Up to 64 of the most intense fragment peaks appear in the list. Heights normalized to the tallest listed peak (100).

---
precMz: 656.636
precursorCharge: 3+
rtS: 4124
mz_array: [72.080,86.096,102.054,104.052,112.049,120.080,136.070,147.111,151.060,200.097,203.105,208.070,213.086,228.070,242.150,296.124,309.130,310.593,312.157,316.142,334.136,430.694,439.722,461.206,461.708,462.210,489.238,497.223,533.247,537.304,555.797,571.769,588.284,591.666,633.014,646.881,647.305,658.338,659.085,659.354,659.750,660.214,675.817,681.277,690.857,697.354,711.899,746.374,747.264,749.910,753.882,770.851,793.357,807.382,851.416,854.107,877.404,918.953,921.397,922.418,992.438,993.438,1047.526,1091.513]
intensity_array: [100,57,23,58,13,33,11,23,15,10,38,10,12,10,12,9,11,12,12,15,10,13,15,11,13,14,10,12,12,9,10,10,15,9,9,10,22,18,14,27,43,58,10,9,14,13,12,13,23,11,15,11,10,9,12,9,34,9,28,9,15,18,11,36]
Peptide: DPVDAFFEAVMVNAEDAK (99%)
Molecular formula: C87H130N20O30S | Calculated mass: 1966.8982 Da | Intensity explained: 39% | Cleavages seen: 9 of 17 | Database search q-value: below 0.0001 | Precursor neutral mass: 1966.886 Da
Annotation:
V immonium: 72.080
E immonium: 102.054
M immonium: 104.052
F immonium: 120.080
y1: 147.111
b2: 213.086
b3: 312.157
y8-NH3++: 430.694
y5: 533.247
y6: 647.305
y7: 746.374
y8: 877.404
b8: 921.397
b9: 992.438
b9 iso1: 993.438
y10: 1047.526
b10: 1091.513

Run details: Sampled organism(s): Pseudomonas putida KT2440. Cell pellet proteins extracted, quantified by BioRad DC assay, reduced, alkylated, trypsin digested; 20 ug peptides analysed on Agilent 1290 UHPLC coupled to 6550 iFunnel Q-TOF. The sample: strain: KT2440; material: cell pellet; time: 10 hours. The digest was prepared with trypsin. The peptides were measured on 6550 iFunnel Q-TOF LC/MS.